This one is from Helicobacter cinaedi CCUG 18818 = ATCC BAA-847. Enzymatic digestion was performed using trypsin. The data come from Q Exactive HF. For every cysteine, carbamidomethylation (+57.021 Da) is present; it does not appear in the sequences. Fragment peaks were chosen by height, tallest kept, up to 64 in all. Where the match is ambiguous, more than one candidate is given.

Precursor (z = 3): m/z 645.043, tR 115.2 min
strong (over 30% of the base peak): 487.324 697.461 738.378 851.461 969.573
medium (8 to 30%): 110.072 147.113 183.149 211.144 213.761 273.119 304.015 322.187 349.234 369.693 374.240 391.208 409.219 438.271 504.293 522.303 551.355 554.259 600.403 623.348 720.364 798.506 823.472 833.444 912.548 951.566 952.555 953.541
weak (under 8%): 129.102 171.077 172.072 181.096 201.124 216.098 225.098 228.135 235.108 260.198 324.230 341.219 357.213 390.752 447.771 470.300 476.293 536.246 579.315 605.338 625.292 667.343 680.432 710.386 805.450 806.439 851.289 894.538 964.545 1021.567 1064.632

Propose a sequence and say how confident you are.
IAHSITDIIGNTPILNLK
Est. probability: 0.99
Runners-up: n/a

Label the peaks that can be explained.
147.113 (y1); 260.198 (y2); 374.240 (y3); 487.324 (y4); 600.403 (y5); 697.461 (y6); 349.234 (y6²⁺); 798.506 (y7); 912.548 (y8); 969.573 (y9); 322.187 (b3); 409.219 (b4); 522.303 (b5); 623.348 (b6); 738.378 (b7); 369.693 (b7²⁺); 851.461 (b8); 964.545 (b9); 1021.567 (b10); 129.102 (y1-H2O); 357.213 (y3-NH3); 470.300 (y4-NH3); 680.432 (y6-NH3); 390.752 (y7-H2O²⁺); 894.538 (y8-H2O); 447.771 (y8-H2O²⁺); 951.566 (y9-H2O); 391.208 (b4-H2O); 504.293 (b5-H2O); 605.338 (b6-H2O); 720.364 (b7-H2O); 833.444 (b8-H2O); 710.386 (a7); 823.472 (a8); 172.072 (internal GN); 183.149 (internal PI-CO); 201.124 (internal SI); 211.144 (internal PI); 216.098 (internal NT); 225.098 (internal HS); 228.135 (internal LN); 273.119 (internal GNT); 324.230 (internal PIL); 341.219 (internal ILN); 438.271 (internal PILN); 551.355 (internal PILNL); 110.072 (immonium H)